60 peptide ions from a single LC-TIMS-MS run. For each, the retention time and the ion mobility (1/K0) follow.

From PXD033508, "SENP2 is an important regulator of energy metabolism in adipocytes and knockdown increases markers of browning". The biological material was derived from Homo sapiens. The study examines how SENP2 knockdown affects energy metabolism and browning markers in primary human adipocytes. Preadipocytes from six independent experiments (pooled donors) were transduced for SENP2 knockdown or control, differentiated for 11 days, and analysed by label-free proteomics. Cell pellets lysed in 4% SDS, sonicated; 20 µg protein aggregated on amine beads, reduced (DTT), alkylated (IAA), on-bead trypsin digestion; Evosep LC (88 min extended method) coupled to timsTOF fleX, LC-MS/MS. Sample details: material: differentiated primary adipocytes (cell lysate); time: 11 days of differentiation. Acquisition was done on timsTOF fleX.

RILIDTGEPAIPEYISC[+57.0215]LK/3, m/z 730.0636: 54.4 min, 1/K0 0.870
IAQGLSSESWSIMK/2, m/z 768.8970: 43.0 min, 1/K0 0.989
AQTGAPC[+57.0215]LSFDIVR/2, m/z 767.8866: 45.8 min, 1/K0 0.988
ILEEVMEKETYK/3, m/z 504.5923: 23.8 min, 1/K0 0.802
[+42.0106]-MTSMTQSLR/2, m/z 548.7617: 35.5 min, 1/K0 0.888
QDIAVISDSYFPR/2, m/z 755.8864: 46.8 min, 1/K0 0.994
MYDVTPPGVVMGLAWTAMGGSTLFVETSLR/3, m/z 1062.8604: 81.6 min, 1/K0 1.199
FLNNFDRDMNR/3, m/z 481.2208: 22.9 min, 1/K0 0.742
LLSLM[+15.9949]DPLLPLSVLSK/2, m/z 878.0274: 79.5 min, 1/K0 1.115
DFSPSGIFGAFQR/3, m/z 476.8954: 68.1 min, 1/K0 0.781
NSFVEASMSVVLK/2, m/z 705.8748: 56.4 min, 1/K0 1.010
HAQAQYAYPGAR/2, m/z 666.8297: 6.4 min, 1/K0 0.920
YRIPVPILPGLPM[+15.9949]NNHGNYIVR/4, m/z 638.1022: 51.8 min, 1/K0 0.904
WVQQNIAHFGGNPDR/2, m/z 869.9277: 23.6 min, 1/K0 1.059
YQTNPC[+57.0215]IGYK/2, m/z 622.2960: 11.4 min, 1/K0 0.868
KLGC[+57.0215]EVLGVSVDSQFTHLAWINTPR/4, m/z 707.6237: 60.0 min, 1/K0 0.940
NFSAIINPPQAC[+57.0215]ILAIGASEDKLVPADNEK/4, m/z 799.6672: 64.9 min, 1/K0 0.982
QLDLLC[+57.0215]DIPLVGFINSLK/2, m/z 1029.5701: 80.9 min, 1/K0 1.192
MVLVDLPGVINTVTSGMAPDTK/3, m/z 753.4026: 79.5 min, 1/K0 1.015
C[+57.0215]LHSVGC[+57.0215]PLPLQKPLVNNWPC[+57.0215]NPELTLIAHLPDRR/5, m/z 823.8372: 58.6 min, 1/K0 0.997
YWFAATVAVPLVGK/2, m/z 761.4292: 67.2 min, 1/K0 0.994
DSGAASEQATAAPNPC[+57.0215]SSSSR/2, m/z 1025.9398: 6.1 min, 1/K0 1.115
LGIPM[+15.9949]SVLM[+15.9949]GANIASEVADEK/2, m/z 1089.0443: 60.2 min, 1/K0 1.199
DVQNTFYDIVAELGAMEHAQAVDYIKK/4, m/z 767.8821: 79.9 min, 1/K0 0.964
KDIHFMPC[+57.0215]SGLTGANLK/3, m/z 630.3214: 27.8 min, 1/K0 0.840
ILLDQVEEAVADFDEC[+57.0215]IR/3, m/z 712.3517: 80.1 min, 1/K0 0.959
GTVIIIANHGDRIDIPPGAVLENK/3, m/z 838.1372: 40.4 min, 1/K0 1.001
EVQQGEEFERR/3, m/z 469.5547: 5.9 min, 1/K0 0.761
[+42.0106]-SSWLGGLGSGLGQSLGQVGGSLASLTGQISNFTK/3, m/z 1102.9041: 81.0 min, 1/K0 1.324
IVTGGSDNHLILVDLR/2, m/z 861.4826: 41.5 min, 1/K0 1.100
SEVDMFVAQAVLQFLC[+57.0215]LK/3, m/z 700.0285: 81.7 min, 1/K0 0.926
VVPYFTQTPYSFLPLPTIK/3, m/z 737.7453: 79.3 min, 1/K0 0.981
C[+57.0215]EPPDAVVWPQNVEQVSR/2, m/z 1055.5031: 41.6 min, 1/K0 1.128
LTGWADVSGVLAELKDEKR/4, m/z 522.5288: 62.5 min, 1/K0 0.805
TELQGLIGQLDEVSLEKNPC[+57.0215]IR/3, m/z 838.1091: 66.2 min, 1/K0 0.939
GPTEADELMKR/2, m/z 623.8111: 11.0 min, 1/K0 0.901
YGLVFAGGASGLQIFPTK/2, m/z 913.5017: 68.1 min, 1/K0 1.104
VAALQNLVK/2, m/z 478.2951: 26.4 min, 1/K0 0.794
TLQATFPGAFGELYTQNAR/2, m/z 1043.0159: 59.2 min, 1/K0 1.175
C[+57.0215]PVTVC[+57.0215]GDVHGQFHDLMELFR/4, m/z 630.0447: 65.5 min, 1/K0 0.865
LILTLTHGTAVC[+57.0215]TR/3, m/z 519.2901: 28.5 min, 1/K0 0.823
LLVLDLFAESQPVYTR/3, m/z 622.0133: 79.3 min, 1/K0 0.875
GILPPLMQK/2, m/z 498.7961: 40.7 min, 1/K0 0.821
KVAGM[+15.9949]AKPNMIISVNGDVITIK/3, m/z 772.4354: 40.2 min, 1/K0 0.931
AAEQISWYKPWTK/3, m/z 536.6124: 38.2 min, 1/K0 0.808
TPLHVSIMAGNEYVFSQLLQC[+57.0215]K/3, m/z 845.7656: 69.7 min, 1/K0 0.950
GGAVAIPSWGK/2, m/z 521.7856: 31.7 min, 1/K0 0.817
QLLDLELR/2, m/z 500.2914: 44.9 min, 1/K0 0.831
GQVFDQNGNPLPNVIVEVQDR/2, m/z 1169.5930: 55.9 min, 1/K0 1.220
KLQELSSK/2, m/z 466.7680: 4.5 min, 1/K0 0.787
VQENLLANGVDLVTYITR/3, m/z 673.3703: 79.6 min, 1/K0 0.927
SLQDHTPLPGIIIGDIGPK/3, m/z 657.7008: 55.4 min, 1/K0 0.833
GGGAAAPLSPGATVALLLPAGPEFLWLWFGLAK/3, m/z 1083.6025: 81.9 min, 1/K0 1.066
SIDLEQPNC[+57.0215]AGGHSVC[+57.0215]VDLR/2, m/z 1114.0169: 30.0 min, 1/K0 1.171
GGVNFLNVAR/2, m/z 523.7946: 35.9 min, 1/K0 0.825
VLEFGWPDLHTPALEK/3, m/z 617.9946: 59.0 min, 1/K0 0.797
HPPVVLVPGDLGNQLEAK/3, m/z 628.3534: 40.7 min, 1/K0 0.832
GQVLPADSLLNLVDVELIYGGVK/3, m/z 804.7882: 80.4 min, 1/K0 1.031
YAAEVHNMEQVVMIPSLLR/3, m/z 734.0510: 61.4 min, 1/K0 0.956
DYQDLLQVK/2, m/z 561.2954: 37.2 min, 1/K0 0.865